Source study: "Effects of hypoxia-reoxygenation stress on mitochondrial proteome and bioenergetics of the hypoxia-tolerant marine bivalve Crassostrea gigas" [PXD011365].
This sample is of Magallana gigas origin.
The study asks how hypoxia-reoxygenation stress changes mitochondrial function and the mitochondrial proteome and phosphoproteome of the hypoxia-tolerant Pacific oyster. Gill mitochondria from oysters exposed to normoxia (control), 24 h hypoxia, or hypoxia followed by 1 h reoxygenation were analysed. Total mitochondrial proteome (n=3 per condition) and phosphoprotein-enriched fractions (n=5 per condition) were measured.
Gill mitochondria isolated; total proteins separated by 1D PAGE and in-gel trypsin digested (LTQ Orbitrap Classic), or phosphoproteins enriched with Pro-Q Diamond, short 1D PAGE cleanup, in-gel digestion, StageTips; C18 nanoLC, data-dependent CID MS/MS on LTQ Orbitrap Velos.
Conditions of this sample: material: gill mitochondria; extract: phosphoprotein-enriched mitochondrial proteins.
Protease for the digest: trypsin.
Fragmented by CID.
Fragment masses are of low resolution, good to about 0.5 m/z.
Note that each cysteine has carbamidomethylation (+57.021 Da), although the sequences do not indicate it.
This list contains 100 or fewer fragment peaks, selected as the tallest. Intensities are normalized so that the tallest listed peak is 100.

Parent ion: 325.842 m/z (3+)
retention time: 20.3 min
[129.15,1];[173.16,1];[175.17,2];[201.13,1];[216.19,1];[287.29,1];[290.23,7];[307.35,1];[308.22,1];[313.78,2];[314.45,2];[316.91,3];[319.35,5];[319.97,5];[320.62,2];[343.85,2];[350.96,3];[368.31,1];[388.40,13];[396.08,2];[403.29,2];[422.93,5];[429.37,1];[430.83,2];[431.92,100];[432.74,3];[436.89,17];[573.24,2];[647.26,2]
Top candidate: LSKDEIDR
Chance of being right: 99%
Lower-ranked matches: none close
Modified residues: none
Formula: C40H70N12O16
Calculated monoisotopic mass: 974.5033 Da
Matched intensity: 69%
Backbone bonds with an ion: 4 of 7
Measured neutral mass: 974.504 Da
Order not shown by the fragments: K3-E5, D7-R8
Fragment annotation:
y2 290.23
y3 403.29
y6++ 388.40
y7++ 431.92
y7-H2O++ 422.93
prec-H2O+++ 319.97